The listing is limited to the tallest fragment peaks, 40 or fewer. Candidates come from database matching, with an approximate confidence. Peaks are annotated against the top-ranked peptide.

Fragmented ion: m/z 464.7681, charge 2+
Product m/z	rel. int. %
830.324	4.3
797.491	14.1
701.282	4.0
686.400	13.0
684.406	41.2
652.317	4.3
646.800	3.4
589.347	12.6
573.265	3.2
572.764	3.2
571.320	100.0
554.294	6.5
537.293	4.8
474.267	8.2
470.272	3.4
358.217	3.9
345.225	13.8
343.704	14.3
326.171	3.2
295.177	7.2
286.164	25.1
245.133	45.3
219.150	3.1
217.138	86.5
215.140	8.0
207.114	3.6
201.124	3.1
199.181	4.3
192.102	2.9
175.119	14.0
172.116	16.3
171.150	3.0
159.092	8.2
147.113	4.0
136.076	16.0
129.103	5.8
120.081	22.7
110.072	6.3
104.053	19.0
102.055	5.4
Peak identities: y1 +R = 175.119 | y3 +GI = 345.225 | y4 +E = 474.267 | y5 +P = 571.320 | y5++ = 286.164 | y6 +L = 684.406 | y7 +L = 797.491 | b2 +ML = 245.133 | b3 +L = 358.217 | y5-NH3 = 554.294 | a2 = 217.138 | imm. E = 102.055 | imm. M = 104.053
First choice: MLLPEGIR
Match confidence: confident
Elemental formula: C41H73N11O11S; Calculated mass: 927.5212 Da; Precursor error: +0.5 ppm; Source protein: Activating signal cointegrator 1 complex subunit 3 (ascc3, E7F8F4); Protein positions: 21-28; Precursor neutral mass: 927.522 Da; Residues the ladder does not order: G6-I7

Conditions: The sample derives from Danio rerio. Proteolytic enzyme: trypsin. Ions fragmented via HCD.